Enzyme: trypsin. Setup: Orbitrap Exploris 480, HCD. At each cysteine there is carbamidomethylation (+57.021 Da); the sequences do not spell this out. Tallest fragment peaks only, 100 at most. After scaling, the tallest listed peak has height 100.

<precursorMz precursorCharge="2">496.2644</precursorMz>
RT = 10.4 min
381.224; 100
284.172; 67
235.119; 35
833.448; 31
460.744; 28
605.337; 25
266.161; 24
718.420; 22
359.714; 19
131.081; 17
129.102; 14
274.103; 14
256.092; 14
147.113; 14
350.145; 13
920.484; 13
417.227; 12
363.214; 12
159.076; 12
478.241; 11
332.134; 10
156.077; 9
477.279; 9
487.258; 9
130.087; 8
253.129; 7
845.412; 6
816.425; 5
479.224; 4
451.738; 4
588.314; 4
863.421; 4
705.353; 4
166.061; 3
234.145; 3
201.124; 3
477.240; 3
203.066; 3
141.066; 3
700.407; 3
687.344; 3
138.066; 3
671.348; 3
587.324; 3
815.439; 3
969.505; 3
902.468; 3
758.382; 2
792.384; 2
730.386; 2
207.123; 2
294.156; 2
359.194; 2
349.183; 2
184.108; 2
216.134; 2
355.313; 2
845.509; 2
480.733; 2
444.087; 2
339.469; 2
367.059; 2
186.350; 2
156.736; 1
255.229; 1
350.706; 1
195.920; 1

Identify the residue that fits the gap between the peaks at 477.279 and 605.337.
Gap: 128.058 | Match: glutamine (Q) | Residue mass: 128.059

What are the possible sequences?
#1 ASDLQRSSK, probability 99%

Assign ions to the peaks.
{"y(1)-H2O+": 129.102, "y(1)-NH3+": 130.087, "a(2)+": 131.081, "b(2)-H2O+": 141.066, "y(1)+": 147.113, "b(2)+": 159.076, "SD internal": 203.066, "y(2)-H2O+": 216.134, "y(2)+": 234.145, "b(3)-H2O+": 256.092, "b(3)+": 274.103, "y(6)-H2O++": 350.706, "y(6)++": 359.714, "y(7)++": 417.227, "y(8)-H2O++": 451.738, "y(8)++": 460.744, "y(4)+": 477.279, "prec-H2O++": 487.258, "y(5)-H2O+": 587.324, "y(5)-NH3+": 588.314, "y(5)+": 605.337, "b(6)+": 671.348, "y(6)-H2O+": 700.407, "y(6)+": 718.420, "a(7)+": 730.386, "b(7)+": 758.382, "y(7)-H2O+": 815.439, "y(7)-NH3+": 816.425, "y(7)+": 833.448, "b(8)+": 845.412, "y(8)-H2O+": 902.468, "y(8)+": 920.484}

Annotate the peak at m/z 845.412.
m/z 845.412 is identified as b(8)+, representing the first 8 residues (ASDLQRSS), charge 1+.

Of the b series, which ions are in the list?
b2, b3, b6, b7 and b8.